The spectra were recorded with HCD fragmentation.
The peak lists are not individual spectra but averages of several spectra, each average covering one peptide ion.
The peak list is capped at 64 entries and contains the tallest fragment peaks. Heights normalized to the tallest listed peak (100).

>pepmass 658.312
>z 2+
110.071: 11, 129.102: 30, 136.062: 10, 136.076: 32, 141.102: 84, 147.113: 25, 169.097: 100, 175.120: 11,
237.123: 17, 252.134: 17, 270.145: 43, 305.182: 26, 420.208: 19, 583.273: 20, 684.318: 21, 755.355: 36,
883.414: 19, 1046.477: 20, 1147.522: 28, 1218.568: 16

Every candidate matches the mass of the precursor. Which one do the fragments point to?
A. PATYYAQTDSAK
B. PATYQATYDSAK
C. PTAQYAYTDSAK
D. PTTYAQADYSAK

Final answer: B, PATYQATYDSAK. Matched b and y ion counts: 9 for A, 12 for B, 8 for C and 4 for D.

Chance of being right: 99%
Annotation: 147.113 y1, 305.182 y3, 420.208 y4, 583.273 y5, 684.318 y6, 755.355 y7, 883.414 y8, 1046.477 y9, 1147.522 y10, 1218.568 y11, 169.097 b2, 270.145 b3, 129.102 y1-H2O, 252.134 b3-H2O, 141.102 a2, 136.076 imm(Y)